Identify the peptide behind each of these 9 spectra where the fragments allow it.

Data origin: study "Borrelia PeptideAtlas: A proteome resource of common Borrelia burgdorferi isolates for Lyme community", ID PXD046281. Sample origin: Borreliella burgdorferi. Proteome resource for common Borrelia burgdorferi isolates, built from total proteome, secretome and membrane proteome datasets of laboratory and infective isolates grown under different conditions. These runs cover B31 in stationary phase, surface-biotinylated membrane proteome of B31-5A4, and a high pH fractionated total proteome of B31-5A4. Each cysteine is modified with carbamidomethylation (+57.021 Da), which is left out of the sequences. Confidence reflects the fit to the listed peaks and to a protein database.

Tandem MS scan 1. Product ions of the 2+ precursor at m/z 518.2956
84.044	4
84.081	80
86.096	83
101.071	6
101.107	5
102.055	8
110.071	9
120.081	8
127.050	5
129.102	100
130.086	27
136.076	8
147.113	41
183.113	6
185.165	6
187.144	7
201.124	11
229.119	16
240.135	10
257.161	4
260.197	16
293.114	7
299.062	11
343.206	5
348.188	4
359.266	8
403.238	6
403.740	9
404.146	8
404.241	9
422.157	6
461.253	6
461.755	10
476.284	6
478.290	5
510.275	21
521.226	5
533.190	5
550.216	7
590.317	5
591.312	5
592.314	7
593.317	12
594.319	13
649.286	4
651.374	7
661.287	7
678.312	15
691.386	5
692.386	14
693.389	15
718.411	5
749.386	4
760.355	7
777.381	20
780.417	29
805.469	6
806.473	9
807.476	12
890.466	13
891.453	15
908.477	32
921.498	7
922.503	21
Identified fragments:
imm(E-H2O)	84.044
imm(K-NH3)	84.081
imm(L/I)	86.096
imm(K)	101.107
imm(E)	102.055
y1-H2O	129.102
y1-NH3	130.086
imm(Y)	136.076
y1	147.113
a2	201.124
b2	229.119
y2	260.197
y3	359.266
y6²⁺	404.241
y5	651.374
y6	807.476
Candidates, best first: {"N(deam)LREYVLK": 0.98}
Share of listed intensity explained: 49% | Residues the ladder does not order: N1-L2, E4-Y5

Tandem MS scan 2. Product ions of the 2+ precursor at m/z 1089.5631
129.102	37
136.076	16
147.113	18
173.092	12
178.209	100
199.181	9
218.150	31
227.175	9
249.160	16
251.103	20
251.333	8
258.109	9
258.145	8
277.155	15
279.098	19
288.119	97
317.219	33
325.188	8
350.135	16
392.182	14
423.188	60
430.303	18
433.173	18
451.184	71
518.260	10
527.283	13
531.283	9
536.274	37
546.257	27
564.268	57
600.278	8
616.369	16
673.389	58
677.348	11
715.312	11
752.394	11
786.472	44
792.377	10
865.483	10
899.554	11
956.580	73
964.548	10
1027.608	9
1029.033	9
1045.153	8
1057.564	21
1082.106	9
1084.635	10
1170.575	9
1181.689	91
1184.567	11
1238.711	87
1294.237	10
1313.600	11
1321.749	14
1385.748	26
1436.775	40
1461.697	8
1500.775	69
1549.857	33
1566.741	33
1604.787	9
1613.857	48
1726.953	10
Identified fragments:
y1-H2O	129.102
imm(Y)	136.076
y1	147.113
b2	173.092
II-CO internal	199.181
y2	218.150
II internal	227.175
YI-CO internal	249.160
DY-CO internal	251.103
YI internal	277.155
DY internal	279.098
b3	288.119
y3	317.219
ADY internal	350.135
DYI internal	392.182
a4	423.188
y4	430.303
b4-H2O	433.173
b4	451.184
a5	536.274
b5-H2O	546.257
b5	564.268
y6	616.369
y7	673.389
b6	677.348
y8	786.472
b7	792.377
y9	899.554
y10	956.580
y11	1027.608
y12	1084.635
y13	1181.689
y14	1238.711
y15-CH4SO	1321.749
y15	1385.748
y16-CH4SO	1436.775
y16	1500.775
y17-CH4SO	1549.857
y17	1613.857
y18	1726.953
Candidates, best first: {"TADYIIDM(ox)GPGAGILGGEIVAK at M+1": 0.99}
Share of listed intensity explained: 79% | Residues the ladder does not order: T1-A2, G17-E18

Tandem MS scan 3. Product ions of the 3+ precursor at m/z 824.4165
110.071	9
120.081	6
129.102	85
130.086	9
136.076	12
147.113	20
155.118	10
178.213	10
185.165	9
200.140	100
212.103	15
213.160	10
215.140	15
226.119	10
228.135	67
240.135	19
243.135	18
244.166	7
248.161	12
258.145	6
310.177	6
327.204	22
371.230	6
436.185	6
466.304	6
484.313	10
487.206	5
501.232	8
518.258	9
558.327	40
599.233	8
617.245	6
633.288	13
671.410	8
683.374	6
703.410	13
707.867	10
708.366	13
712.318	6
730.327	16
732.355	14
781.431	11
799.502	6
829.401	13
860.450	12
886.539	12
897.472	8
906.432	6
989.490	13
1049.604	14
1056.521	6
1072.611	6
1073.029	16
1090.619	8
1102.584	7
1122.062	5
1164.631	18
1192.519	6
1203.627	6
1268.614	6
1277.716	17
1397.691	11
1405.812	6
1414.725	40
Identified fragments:
y1-H2O	129.102
y1-NH3	130.086
y1	147.113
IV-CO internal	185.165
a2	200.140
PN internal	212.103
IV internal	213.160
TL internal	215.140
b2	228.135
LE internal	243.135
y2-H2O	258.145
b3-NH3	310.177
b3	327.204
LEK internal	371.230
LEED internal	487.206
y4-NH3	501.232
y4	518.258
y5	633.288
PNTLEK internal	683.374
y12²⁺	707.867
y12²⁺+i	708.366
y6	732.355
y7	860.450
y8	989.490
b9	1056.521
y9	1102.584
y19²⁺	1122.062
y10	1203.627
y12-NH3	1397.691
y12	1414.725
Candidates, best first: {"NIVLEEDKDPNTLEKVDQNEK at M+1": 0.90}
Share of listed intensity explained: 61% | Residues the ladder does not order: N1-I2, L4-D9, P10-N11, Q18-E20

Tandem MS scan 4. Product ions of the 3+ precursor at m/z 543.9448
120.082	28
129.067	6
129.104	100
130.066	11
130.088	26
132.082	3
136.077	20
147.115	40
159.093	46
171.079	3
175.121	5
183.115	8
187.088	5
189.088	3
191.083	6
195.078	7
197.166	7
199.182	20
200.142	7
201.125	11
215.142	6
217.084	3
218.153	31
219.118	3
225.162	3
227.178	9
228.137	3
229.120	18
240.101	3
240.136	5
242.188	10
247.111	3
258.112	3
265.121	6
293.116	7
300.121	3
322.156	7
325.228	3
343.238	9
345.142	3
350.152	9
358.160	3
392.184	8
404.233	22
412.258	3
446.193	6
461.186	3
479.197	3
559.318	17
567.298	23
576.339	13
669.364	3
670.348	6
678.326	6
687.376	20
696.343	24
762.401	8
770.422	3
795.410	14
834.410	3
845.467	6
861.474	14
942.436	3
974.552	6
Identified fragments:
y1-H2O	129.104
y1-NH3	130.088
imm(Y)	136.077
y1	147.115
imm(W)	159.093
TS-H2O internal	171.079
TS internal	189.088
y2-H2O	200.142
y2-NH3	201.125
LT internal	215.142
SE internal	217.084
y2	218.153
M(ox)V-CO internal	219.118
b2-NH3	225.162
VE internal	229.120
EQ-H2O internal	240.101
b2	242.188
M(ox)V internal	247.111
EQ internal	258.112
EY-CO internal	265.121
EY internal	293.116
YW-CO internal	322.156
b3-H2O	325.228
b3	343.238
SEQ internal	345.142
YW internal	350.152
VEY internal	392.184
y3	404.233
b4-H2O	412.258
TSEQ internal	446.193
EYW-H2O internal	461.186
EYW internal	479.197
b5	559.318
y4	567.298
b6-H2O	669.364
b6-NH3	670.348
y5-H2O	678.326
b6	687.376
y5	696.343
b7-CH4SO	770.422
y6	795.410
b7	834.410
Candidates, best first: {"KLTSEQM(ox)VEYWAK at M+1": 0.99}
Share of listed intensity explained: 75% | Residues the ladder does not order: K1-L2, S4-E5

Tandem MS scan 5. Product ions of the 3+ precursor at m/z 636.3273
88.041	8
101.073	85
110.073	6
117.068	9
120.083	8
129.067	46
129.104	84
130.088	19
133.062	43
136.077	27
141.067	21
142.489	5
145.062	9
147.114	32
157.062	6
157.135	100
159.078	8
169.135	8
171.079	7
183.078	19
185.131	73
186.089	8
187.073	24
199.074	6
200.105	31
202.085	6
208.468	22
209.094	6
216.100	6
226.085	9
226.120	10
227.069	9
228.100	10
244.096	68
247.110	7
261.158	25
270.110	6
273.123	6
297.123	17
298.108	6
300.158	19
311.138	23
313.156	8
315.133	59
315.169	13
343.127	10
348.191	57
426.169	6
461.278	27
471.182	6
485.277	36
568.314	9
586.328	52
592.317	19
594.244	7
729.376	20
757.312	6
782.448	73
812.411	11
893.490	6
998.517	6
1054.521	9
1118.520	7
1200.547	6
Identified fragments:
a1	129.067
y1-H2O	129.104
y1-NH3	130.088
imm(Y)	136.077
y1	147.114
b1	157.062
a2	216.100
b2-H2O	226.085
b2-NH3	227.069
b2	244.096
y2	261.158
ISN internal	315.169
y3	348.191
y4	461.278
b4	485.277
Candidates, best first: {"(ac)-NSLKIKNY(ph)SYLISNK": 0.55, "(ac)-NSLKIKNYSY(ph)LISNK": 0.35, "(ac)-NSLKIKNYS(ph)YLISNK": 0.05}

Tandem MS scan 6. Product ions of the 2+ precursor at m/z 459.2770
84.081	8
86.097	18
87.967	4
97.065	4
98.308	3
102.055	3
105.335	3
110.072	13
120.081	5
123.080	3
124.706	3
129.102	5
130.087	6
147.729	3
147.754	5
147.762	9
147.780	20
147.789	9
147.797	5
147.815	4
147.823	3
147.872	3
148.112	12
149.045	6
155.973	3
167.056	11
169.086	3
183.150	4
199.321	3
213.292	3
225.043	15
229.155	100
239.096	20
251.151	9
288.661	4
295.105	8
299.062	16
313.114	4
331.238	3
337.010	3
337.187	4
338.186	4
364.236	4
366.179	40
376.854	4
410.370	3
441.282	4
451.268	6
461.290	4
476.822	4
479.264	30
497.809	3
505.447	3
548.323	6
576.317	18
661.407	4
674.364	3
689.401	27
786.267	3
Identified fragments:
imm(L/I)	86.097
y2	229.155
b4²⁺	288.661
a4	548.323
b4	576.317
y5	661.407
b5	689.401
Candidates, best first: {"(ac)-TIRYIPL": 0.98}
Share of listed intensity explained: 33% | Residues the ladder does not order: T1-I2, R3-Y4, P6-L7

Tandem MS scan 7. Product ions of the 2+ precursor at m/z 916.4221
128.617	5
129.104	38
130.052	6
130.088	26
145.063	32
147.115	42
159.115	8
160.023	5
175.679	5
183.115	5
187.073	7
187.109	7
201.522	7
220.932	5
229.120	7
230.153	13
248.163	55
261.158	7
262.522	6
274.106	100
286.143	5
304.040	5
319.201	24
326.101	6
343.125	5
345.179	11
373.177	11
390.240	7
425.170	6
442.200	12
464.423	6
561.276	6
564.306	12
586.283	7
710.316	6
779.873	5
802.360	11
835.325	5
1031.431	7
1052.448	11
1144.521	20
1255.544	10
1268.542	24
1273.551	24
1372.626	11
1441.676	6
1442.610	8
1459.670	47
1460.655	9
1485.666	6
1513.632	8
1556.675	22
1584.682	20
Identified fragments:
y1-H2O	129.104
b1	130.052
y1-NH3	130.088
y1	147.115
y2	261.158
b3	345.179
b4-H2O	442.200
y8	1031.431
y9	1144.521
y11	1372.626
Candidates, best first: {"(ac)-SSKDN(deam)LILS(ph)N(deam)FLDNK": 0.35, "(ac)-SSKDNLILS(ph)N(deam)FLDNK at M+1": 0.35, "(ac)-SSKDN(deam)LILS(ph)NFLDN(deam)K": 0.20, "(ac)-SSKDNLILS(ph)N(deam)FLDN(deam)K": 0.05}

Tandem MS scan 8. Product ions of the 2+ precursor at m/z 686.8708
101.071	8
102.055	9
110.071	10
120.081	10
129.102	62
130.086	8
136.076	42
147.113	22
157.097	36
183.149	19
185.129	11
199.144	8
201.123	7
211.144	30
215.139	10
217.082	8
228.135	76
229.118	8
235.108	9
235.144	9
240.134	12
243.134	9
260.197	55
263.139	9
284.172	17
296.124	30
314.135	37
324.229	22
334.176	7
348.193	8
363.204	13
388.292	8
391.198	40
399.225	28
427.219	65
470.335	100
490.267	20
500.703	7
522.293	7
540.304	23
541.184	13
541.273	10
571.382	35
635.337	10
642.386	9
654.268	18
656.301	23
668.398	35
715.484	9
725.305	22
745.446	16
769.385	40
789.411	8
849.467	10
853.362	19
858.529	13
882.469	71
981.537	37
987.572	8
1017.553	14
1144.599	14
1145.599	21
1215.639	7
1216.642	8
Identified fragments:
imm(Q)	101.071
imm(E)	102.055
imm(H)	110.071
y1-H2O	129.102
y1-NH3	130.086
imm(Y)	136.076
y1	147.113
a2	199.144
y2	284.172
AYV internal	334.176
y4	541.273
y5	656.301
y6	769.385
y7	882.469
y8	981.537
y9	1144.599
y9+i	1145.599
y10	1215.639
y10+i	1216.642
Candidates, best first: {"(ac)-LAYVIIDEQHK at M+2": 0.99}
Share of listed intensity explained: 31% | Residues the ladder does not order: E8-Q9

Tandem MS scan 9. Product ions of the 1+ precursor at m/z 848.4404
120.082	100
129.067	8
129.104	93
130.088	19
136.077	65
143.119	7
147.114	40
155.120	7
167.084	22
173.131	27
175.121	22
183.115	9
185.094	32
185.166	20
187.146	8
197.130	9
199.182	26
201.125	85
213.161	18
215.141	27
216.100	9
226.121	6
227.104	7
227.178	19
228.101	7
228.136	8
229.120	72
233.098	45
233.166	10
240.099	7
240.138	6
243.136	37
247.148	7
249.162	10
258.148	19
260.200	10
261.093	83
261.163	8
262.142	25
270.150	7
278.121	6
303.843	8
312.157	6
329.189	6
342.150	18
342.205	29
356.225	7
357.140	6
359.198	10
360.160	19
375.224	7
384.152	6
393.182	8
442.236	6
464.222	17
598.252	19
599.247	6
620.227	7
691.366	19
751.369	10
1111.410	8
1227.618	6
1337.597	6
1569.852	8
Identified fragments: none
Candidates, best first: no peptide assigned